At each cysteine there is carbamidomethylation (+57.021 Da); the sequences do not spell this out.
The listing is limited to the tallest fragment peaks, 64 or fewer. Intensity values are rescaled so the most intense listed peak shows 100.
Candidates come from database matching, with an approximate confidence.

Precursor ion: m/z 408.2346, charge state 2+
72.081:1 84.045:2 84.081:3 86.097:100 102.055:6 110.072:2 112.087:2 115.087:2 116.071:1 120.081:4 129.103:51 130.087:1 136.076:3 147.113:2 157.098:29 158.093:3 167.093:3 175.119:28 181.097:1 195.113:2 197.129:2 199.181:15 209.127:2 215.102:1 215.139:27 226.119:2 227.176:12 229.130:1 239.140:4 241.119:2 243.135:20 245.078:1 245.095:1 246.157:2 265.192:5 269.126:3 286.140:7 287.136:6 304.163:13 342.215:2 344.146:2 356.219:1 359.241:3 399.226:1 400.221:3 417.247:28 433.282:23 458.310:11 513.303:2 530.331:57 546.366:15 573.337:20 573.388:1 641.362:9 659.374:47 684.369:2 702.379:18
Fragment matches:
72.081  imm. V
84.045  imm. E-H2O
86.097  imm. L/I
102.055  a1
112.087  imm. R-NH3
129.103  int(VG-CO)
157.098  int(VG)
158.093  y1-NH3
175.119  y1
215.139  a2
243.135  b2
287.136  y2-NH3
304.163  y2
399.226  b4
400.221  y3-NH3
417.247  y3
573.337  y5
ID: (+42.01)-SLVGIER
Confidence in the match: almost certain, 99%
Theoretical neutral mass: 814.4549 Da | Intensity explained: 55% | Neutral mass: 814.455 Da | Residues whose order the peaks leave open: S1-L2, V3-G4

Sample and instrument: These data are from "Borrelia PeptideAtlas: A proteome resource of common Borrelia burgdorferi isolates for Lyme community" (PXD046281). Species: Borreliella burgdorferi. Recorded for this sample: run type: fraction series; strain: B31-5A4; extract: total proteome, high pH reversed-phase fractionation; fraction: fraction 9.